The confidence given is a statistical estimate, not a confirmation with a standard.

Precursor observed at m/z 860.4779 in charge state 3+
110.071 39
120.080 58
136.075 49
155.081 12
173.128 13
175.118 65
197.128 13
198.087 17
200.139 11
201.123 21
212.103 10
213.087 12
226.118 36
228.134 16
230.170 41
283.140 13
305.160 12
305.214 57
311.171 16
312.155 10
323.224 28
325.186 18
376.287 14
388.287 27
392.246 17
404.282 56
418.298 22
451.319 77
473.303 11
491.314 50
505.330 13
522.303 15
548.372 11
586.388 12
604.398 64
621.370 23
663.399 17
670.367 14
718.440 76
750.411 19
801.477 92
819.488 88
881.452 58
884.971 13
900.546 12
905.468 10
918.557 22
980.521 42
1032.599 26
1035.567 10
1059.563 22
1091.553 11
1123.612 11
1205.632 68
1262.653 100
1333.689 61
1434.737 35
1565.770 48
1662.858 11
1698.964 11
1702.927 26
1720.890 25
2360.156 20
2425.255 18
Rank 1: [+304.2071]-VSINTVNLTAGPQVMEVTVFR - 99%
Theoretical neutral mass: 2578.4113 Da | Mass error: +0.2 ppm | Cleavages seen: 17 of 20 | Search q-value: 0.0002 | Organism: Mus musculus | Observed mass: 2578.412 Da | Stretches of unproven order: P12-Q13, T18-F20
Labelled peaks:
110.071 39 unknown
120.080 58 imm F
136.075 49 unknown
155.081 12 internal GP
173.128 13 internal SI-CO
175.118 65 y1
197.128 13 unknown
198.087 17 unknown
200.139 11 internal IN-CO
201.123 21 internal SI
212.103 10 unknown
213.087 12 unknown
226.118 36 internal PQ
228.134 16 internal IN
230.170 41 unknown
283.140 13 internal GPQ
305.160 12 y2-NH3
305.214 57 tag ion
311.171 16 unknown
312.155 10 unknown
323.224 28 unknown
325.186 18 internal PQV
376.287 14 a1
388.287 27 unknown
392.246 17 unknown
404.282 56 b1
418.298 22 unknown
451.319 77 unknown
473.303 11 b2-H2O
491.314 50 b2
505.330 13 unknown
522.303 15 y4
548.372 11 unknown
586.388 12 b3-H2O
604.398 64 b3
621.370 23 y5
663.399 17 unknown
670.367 14 unknown
718.440 76 b4
750.411 19 y6
801.477 92 b5-H2O
819.488 88 b5
881.452 58 y7
884.971 13 unknown
900.546 12 b6-H2O
905.468 10 unknown
918.557 22 b6
980.521 42 y8
1032.599 26 b7
1035.567 10 unknown
1059.563 22 unknown
1091.553 11 y9-NH3
1123.612 11 unknown
1205.632 68 y10
1262.653 100 y11
1333.689 61 y12
1434.737 35 y13
1565.770 48 unknown
1662.858 11 unknown
1698.964 11 b14
1702.927 26 unknown
1720.890 25 unknown
2360.156 20 unknown
2425.255 18 unknown

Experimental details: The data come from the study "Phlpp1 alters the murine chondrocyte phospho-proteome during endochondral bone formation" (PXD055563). The sample was obtained from Mus musculus. Sample details: material: chondrocytes; extract: total protein (unenriched); fraction: 01. Enzymatic digestion was performed using trypsin. Mass spectrometer used: Orbitrap Fusion Lumos.